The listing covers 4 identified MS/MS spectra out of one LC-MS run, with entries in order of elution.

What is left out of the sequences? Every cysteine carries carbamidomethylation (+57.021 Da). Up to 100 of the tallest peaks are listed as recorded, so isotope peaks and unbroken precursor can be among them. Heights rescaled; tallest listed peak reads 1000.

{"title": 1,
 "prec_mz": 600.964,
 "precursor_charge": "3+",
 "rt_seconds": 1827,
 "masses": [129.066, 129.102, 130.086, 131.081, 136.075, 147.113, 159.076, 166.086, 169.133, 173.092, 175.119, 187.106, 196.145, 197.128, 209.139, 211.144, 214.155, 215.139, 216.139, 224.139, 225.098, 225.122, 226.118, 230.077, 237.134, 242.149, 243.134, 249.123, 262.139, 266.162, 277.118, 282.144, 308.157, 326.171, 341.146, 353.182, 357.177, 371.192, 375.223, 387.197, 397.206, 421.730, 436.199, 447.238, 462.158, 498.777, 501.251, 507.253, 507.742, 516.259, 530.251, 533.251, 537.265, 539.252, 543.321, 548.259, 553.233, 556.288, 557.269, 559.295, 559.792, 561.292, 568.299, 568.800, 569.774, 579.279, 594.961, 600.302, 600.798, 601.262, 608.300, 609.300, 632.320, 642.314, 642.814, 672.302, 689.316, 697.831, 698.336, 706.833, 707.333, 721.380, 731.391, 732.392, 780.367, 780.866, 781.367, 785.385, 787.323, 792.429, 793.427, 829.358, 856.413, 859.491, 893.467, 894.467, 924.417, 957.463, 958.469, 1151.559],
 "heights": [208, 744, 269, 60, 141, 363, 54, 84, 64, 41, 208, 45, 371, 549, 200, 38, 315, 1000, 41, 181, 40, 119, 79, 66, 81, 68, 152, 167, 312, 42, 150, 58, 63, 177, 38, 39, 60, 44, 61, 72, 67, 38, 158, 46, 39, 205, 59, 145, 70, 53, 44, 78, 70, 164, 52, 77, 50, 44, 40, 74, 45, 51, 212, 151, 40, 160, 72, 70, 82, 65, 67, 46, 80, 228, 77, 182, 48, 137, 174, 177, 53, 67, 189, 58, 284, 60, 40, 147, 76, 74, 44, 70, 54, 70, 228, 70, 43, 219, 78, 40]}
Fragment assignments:
147.113,y1 +K
262.139,y2 +D
375.223,y3 +L
632.320,y5 +EQ
731.391,y6 +V
859.491,y7 +K
498.777,y8 2+ +H
556.288,y9 2+ +D
642.314,y11 2+ +GD
706.833,y12 2+ +E
780.367,y13 2+ +F
242.149,b2 +QL
129.102,y1-H2O
130.086,y1-NH3
421.730,y7-NH3 2+
697.831,y12-H2O 2+
224.139,b2-H2O
225.122,b2-NH3
557.269,b5-H2O
672.302,b6-H2O
787.323,b7-H2O
214.155,a2
594.961,p-H2O 3+
353.182,internal EQL-H2O
357.177,internal VEQ
371.192,internal EQL
642.814,y11 2+ isotope
698.336,y12-H2O 2+ isotope
707.333,y12 2+ isotope
732.392,y6 isotope
780.866,y13 2+ isotope
781.367,y13 2+ 2nd isotope
Likeliest peptide: QLFEGDDHKVEQLDK (confidence 99%)

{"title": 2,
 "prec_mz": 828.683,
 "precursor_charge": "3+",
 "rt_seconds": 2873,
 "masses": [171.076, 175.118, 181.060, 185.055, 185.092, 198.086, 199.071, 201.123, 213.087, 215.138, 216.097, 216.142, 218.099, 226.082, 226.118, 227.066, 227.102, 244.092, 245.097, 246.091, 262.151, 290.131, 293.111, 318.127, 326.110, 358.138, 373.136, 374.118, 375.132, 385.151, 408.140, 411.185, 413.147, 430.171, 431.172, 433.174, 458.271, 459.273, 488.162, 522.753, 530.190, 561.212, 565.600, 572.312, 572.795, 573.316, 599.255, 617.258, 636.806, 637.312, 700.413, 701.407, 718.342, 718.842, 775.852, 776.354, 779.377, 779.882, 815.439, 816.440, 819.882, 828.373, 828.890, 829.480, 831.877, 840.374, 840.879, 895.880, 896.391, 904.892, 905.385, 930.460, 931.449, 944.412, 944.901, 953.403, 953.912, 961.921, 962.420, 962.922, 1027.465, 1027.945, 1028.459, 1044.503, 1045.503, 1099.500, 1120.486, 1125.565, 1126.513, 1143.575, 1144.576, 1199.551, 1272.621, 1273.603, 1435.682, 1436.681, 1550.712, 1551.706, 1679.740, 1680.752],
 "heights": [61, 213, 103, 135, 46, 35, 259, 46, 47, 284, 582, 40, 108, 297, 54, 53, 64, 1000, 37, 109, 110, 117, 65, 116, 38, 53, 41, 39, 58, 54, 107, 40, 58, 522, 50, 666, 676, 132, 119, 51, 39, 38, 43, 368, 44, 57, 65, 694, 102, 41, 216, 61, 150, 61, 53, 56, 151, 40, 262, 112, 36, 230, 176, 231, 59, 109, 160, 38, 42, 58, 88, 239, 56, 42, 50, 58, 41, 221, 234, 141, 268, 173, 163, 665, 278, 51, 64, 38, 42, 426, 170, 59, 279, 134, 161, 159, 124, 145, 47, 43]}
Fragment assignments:
175.118,y1 +R
262.151,y2 +S
458.271,y4 +PV
572.312,y5 +N
700.413,y6 +K
815.439,y7 +D
930.460,y8 +D
1044.503,y9 +N
522.753,y9 2+
1143.575,y10 +V
1272.621,y11 +E
636.806,y11 2+
1435.682,y12 +Y
718.342,y12 2+
1550.712,y13 +D
775.852,y13 2+
1679.740,y14 +E
840.374,y14 2+
904.892,y15 2+ +E
961.921,y16 2+ +N
1120.486,y18 2+ +WM
244.092,b2 +NE
430.171,b3 +W
561.212,b4 +M
1027.465,y9-NH3
1125.565,y10-H2O
831.877,y14-NH3 2+
895.880,y15-H2O 2+
953.403,y16-NH3 2+
226.082,b2-H2O
227.066,b2-NH3
413.147,b3-NH3
216.097,a2
246.091,internal MN
290.131,internal WM-CO
293.111,internal YE
318.127,internal WM
373.136,internal NEE
374.118,internal EED
375.132,internal MNE
408.140,internal EDY
488.162,internal NEED
245.097,b2 isotope
431.172,b3 isotope
459.273,y4 isotope
573.316,y5 isotope
637.312,y11 2+ isotope
718.842,y12 2+ isotope
776.354,y13 2+ isotope
816.440,y7 isotope
840.879,y14 2+ isotope
953.912,y16-NH3 2+ isotope
962.420,y16 2+ isotope
962.922,y16 2+ 2nd isotope
1045.503,y9 isotope
1144.576,y10 isotope
1436.681,y12 isotope
1551.706,y13 isotope
1680.752,y14 isotope
Likeliest peptide: NEWMNEEDYEVNDDKNPVSR at M+1 (confidence 90%)

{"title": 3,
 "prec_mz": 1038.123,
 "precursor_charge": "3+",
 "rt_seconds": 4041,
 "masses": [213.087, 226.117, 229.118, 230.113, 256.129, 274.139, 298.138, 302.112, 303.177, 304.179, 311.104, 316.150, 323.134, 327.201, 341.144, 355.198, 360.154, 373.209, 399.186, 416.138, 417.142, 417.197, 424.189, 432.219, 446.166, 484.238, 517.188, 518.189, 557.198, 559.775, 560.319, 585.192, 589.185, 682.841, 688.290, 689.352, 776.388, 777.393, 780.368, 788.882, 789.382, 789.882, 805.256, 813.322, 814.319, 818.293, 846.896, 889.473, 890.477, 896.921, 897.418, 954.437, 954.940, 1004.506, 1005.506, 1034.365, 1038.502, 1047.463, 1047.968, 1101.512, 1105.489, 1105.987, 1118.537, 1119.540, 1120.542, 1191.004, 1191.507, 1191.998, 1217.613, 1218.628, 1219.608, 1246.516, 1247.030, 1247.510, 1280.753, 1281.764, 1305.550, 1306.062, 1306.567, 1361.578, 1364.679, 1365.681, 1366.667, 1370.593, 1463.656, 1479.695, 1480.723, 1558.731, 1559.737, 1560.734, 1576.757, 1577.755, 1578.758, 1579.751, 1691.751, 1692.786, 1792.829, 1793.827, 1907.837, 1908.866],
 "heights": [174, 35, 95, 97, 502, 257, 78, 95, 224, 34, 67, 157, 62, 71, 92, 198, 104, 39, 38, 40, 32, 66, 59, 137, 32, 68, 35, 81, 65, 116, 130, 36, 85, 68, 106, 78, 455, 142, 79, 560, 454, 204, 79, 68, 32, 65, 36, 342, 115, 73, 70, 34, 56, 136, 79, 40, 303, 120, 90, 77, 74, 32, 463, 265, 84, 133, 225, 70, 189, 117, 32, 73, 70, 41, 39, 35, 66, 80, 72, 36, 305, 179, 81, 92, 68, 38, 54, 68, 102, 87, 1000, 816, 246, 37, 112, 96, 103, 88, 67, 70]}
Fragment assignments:
303.177,y2 +QR
432.219,y3 +E
560.319,y4 +K
689.352,y5 +E
776.388,y6 +S
889.473,y7 +I
1004.506,y8 +D
1118.537,y9 +N
559.775,y9 2+
1217.613,y10 +V
1364.679,y11 +F
682.841,y11 2+
1479.695,y12 +D
1576.757,y13 +P
788.882,y13 2+
1691.751,y14 +D
1792.829,y15 +T
896.921,y15 2+
1907.837,y16 +D
954.437,y16 2+
1047.463,y17 2+ +W
1191.004,y20 2+ +GDD
1305.550,y22 2+ +TQ
274.139,b3 +SVS
373.209,b4 +V
1101.512,y9-NH3
1558.731,y13-H2O
1559.737,y13-NH3
780.368,y13-NH3 2+
1246.516,y21-NH3 2+
1361.578,y23-NH3 2+
256.129,b3-H2O
355.198,b4-H2O
484.238,b5-H2O
213.087,internal DP
229.118,internal VE
230.113,internal TQ
298.138,internal SVE-H2O
302.112,internal DW
316.150,internal SVE
360.154,internal PDF
416.138,internal QGDD
417.142,internal DDW
417.197,internal SVET
518.189,internal DWDT
688.290,internal PDFVND
304.179,y2 isotope
777.393,y6 isotope
789.382,y13 2+ isotope
789.882,y13 2+ 2nd isotope
890.477,y7 isotope
897.418,y15 2+ isotope
954.940,y16 2+ isotope
1005.506,y8 isotope
1047.968,y17 2+ isotope
1119.540,y9 isotope
1120.542,y9 2nd isotope
1191.507,y20 2+ isotope
1306.062,y22 2+ isotope
1306.567,y22 2+ 2nd isotope
1365.681,y11 isotope
1560.734,y13-NH3 isotope
1577.755,y13 isotope
1578.758,y13 2nd isotope
1579.751,y13 3rd isotope
1793.827,y15 isotope
Likeliest peptide: SVSVETQGDDWDTDPDFVNDISEKEQR at M+1 (confidence 85%)

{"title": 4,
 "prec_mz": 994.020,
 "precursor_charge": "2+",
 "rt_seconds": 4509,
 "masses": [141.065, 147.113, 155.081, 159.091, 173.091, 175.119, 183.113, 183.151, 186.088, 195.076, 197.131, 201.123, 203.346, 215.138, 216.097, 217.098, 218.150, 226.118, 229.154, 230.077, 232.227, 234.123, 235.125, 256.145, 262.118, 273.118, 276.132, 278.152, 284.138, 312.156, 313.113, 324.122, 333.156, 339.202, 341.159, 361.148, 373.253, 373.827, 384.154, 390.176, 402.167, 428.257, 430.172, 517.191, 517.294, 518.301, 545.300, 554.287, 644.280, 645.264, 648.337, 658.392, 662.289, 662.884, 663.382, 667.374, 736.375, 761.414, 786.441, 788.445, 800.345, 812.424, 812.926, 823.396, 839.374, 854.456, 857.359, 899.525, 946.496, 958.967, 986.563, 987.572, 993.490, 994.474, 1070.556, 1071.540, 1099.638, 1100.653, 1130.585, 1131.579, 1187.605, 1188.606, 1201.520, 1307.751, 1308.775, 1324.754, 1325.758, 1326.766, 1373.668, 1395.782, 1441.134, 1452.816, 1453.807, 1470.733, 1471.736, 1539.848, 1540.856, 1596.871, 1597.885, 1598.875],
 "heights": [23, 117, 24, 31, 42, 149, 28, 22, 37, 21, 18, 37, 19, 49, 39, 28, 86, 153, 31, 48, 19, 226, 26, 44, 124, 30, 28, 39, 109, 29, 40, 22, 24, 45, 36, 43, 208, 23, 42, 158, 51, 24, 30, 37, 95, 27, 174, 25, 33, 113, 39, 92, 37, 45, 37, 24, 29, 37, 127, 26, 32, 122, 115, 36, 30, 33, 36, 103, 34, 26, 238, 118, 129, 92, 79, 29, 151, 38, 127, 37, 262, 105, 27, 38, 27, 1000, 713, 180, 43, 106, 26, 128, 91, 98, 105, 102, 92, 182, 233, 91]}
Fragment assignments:
175.119,y1 +R
373.253,y3 +VV
545.300,y5 +GD
658.392,y6 +I
786.441,y7 +Q
899.525,y8 +L
986.563,y9 +S
1099.638,y10 +L
1324.754,y12 +PQ
662.884,y12 2+
1395.782,y13 +A
1452.816,y14 +G
1539.848,y15 +S
1596.871,y16 +G
262.118,b2 +NF
390.176,b3 +Q
662.289,b7
1307.751,y12-NH3
761.414,y15-H2O 2+
854.456,y17-NH3 2+
430.172,b4-NH3
644.280,b7-H2O
645.264,b7-NH3
234.123,a2
183.113,internal LS-H2O
186.088,internal QG
201.123,internal LS
216.097,internal SGA
226.118,internal PQ
273.118,internal QGS
276.132,internal FQ
333.156,internal FQG
339.202,internal PQL
667.374,internal PQLSLQ
235.125,a2 isotope
663.382,y12 2+ isotope
987.572,y9 isotope
1325.758,y12 isotope
1326.766,y12 2nd isotope
1540.856,y15 isotope
1597.885,y16 isotope
1598.875,y16 2nd isotope
Likeliest peptide: NFQGSGAPQLSLQIGDVVR at M+1 (confidence 90%)

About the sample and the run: organism=Homo sapiens. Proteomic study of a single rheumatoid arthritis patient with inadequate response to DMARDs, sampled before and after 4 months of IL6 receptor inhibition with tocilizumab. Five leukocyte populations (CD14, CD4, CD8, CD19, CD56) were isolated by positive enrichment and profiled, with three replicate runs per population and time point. Conditions of this sample: clinical group: rheumatoid arthritis; material: CD14+ monocytes; treatment: tocilizumab; time: 4 months; method: LC-MS/MS Q Exactive. Ion dissociation was performed by HCD.